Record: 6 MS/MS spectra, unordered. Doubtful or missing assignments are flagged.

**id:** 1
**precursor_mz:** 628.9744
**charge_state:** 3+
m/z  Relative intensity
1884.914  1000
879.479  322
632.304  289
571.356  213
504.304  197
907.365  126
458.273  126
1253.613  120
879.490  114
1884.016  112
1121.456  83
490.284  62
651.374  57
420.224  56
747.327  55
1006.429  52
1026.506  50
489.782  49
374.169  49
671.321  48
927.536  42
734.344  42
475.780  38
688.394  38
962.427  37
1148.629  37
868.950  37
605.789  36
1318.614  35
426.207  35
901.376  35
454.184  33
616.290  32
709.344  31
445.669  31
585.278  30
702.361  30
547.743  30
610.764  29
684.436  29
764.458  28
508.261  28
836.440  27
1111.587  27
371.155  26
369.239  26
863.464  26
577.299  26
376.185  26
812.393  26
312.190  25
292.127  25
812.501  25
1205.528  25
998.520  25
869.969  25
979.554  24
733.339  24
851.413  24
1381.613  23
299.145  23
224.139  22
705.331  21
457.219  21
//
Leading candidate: LRPHFLDVC(cam)DPDWSK
Assignment confidence: very high
Calculated monoisotopic mass: 1883.8989 Da
Mass error: +1.3 ppm
Ions assigned: {"y6^2+": 374.169, "internal FLD": 376.185, "y3": 420.224, "y7-17^2+": 445.669, "y7^2+": 454.184, "b8^2+": 489.782, "b4": 504.304, "y5": 632.304, "b5": 651.374, "b12^2+": 733.339, "y6": 747.327, "b6": 764.458, "b7": 879.479, "y7": 907.365, "y8": 1006.429, "y9": 1121.456, "b10": 1253.613, "y11": 1381.613, "precursor": 1884.914}

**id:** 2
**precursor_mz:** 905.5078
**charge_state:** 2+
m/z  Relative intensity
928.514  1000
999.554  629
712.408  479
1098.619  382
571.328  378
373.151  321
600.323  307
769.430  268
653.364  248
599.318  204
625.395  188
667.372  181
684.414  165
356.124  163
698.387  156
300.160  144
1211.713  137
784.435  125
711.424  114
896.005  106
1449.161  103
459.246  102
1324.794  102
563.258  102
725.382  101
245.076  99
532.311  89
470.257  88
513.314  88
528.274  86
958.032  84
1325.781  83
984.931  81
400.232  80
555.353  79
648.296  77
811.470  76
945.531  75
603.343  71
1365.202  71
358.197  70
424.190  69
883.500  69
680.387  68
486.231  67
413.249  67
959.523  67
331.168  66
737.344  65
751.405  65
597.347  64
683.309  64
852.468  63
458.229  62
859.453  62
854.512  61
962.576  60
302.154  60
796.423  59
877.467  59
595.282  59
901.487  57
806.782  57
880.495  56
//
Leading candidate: WADLLLVAPLDANTLGK
Assignment confidence: very high
Calculated monoisotopic mass: 1809.0036 Da
Mass error: -1.4 ppm
Ions assigned: {"b3": 373.151, "b4": 486.231, "y5": 532.311, "a5": 571.328, "y12-18^2+": 597.347, "b5": 599.318, "y6": 603.343, "a6": 684.414, "b6": 712.408, "b7": 811.470, "y9": 928.514, "y10": 999.554, "y11": 1098.619, "y12": 1211.713, "y13": 1324.794}

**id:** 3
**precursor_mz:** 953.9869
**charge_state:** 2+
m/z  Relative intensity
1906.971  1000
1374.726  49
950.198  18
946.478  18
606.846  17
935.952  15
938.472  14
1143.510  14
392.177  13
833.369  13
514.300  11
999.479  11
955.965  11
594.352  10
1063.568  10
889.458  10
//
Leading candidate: NFVGDYLGLEERPELR
Assignment confidence: low
Ions assigned: {"y4": 514.300, "y11": 1374.726, "precursor": 1906.971}

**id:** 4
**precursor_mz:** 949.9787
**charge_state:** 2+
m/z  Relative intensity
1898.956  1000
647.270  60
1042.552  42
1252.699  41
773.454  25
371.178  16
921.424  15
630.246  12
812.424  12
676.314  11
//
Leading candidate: KMEEEPLGPDLEDLKR
Assignment confidence: low
Ions assigned: {"b3-18": 371.178, "b5-17": 630.246, "b5": 647.270, "b12-17^2+": 676.314, "y6": 773.454, "y9": 1042.552, "y11": 1252.699, "precursor": 1898.956}

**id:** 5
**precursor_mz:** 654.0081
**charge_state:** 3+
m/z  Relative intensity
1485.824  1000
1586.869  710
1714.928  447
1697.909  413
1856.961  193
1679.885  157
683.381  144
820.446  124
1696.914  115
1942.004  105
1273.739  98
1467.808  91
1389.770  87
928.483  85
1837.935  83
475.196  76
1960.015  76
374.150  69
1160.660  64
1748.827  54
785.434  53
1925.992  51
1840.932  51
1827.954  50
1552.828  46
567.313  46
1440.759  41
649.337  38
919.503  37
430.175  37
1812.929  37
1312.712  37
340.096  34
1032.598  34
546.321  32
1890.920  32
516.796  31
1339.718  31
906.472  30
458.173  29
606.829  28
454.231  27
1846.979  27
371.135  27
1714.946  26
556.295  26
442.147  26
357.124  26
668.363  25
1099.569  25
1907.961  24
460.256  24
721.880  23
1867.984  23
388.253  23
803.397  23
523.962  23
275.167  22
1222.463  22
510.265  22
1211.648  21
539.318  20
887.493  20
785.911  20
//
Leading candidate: NMQTPDIQLVHHSAIQK
Assignment confidence: very high
Calculated monoisotopic mass: 1958.9996 Da
Mass error: +1.4 ppm
Ions assigned: {"y2": 275.167, "b3-17": 357.124, "b3": 374.150, "y3": 388.253, "internal PDIQ": 454.231, "b4-17": 458.173, "y8^2+": 460.256, "b4": 475.196, "y9^2+": 516.796, "y5": 546.321, "internal PDIQL": 567.313, "y6": 683.381, "y14-17^2+": 785.434, "y7": 820.446, "y8": 919.503, "y9": 1032.598, "y10": 1160.660, "y11": 1273.739, "y13-18": 1467.808, "y13": 1485.824, "y14": 1586.869, "y15-18": 1696.914, "y15-17": 1697.909, "y15": 1714.928, "y16-18": 1827.954, "precursor": 1960.015}

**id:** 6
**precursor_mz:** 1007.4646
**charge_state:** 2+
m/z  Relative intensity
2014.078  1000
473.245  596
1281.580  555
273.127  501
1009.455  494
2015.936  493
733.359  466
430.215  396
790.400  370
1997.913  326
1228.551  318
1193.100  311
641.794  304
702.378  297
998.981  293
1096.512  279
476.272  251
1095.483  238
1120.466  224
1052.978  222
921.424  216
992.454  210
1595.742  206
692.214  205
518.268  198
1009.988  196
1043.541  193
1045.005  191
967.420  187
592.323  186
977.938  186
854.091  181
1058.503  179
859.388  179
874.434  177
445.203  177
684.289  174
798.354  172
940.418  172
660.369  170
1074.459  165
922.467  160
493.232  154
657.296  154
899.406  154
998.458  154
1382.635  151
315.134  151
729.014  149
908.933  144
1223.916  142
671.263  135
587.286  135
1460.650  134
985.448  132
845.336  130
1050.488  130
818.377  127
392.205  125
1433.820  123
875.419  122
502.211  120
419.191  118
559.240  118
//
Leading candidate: AEAFVNTWSSMGQETVEK
Assignment confidence: very high
Calculated monoisotopic mass: 2012.9150 Da
Mass error: -0.2 ppm
Ions assigned: {"b4": 419.191, "y4": 476.272, "b5": 518.268, "b7": 733.359, "y7": 790.400, "y8": 921.424, "precursor-18^2+": 998.458, "y10": 1095.483, "b12": 1281.580, "y12": 1382.635, "y14": 1595.742}

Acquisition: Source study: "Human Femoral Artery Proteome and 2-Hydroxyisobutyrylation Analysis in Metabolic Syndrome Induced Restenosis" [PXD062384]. Source species: Homo sapiens. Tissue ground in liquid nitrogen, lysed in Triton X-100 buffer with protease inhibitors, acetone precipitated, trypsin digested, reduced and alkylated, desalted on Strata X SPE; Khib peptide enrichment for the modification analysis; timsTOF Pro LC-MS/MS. Proteins were cut into peptides with trypsin. The mass spectrometer used for acquisition was timsTOF Pro. The peak lists were processed by MaxQuant, which moves fragments of known charge to their 1+ m/z.